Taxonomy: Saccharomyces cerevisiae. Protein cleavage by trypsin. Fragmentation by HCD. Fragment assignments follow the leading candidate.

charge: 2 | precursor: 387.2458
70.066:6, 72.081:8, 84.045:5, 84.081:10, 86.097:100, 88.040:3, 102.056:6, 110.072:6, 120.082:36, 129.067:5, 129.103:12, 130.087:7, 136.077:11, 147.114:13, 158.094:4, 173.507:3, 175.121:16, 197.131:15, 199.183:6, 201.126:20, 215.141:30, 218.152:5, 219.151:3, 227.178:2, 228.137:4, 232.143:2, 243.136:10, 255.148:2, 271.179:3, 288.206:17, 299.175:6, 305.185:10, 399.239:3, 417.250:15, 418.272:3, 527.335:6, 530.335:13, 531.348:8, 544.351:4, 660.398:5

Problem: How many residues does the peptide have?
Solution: Peptide length = 7 residues.

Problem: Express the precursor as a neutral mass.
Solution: Neutral mass = 2 × (m/z − 1.00728) = 772.477 Da.

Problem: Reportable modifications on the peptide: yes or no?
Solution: No.

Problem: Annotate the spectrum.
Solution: y1 +K = 147.114, y2 +A = 218.152, y3 +S = 305.185, y4 +L = 418.272, y6 +EL = 660.398, b2 +LE = 243.136, y1-18 = 129.103, y1-17 = 130.087, y2-17 = 201.126, a2 = 215.141, internal LL-28 = 199.183, internal LL = 227.178, E-18 immonium = 84.045, K-17 immonium = 84.081, L/I immonium = 86.097, E immonium = 102.056

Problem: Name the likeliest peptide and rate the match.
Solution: LELLSAK (85%) or LEILSAK (10%)

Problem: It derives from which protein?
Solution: Sulfite reductase [NADPH] subunit beta (MET5, P47169), residues 797 to 803 (other genes whose proteins hold it: 1).

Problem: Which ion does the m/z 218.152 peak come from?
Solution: m/z 218.152 is labelled y2, which refers to the last 2 residues (AK), charge 1+.

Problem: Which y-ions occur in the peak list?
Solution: y1, y2, y3, y4 and y6.

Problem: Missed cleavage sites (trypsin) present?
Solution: The peptide contains none.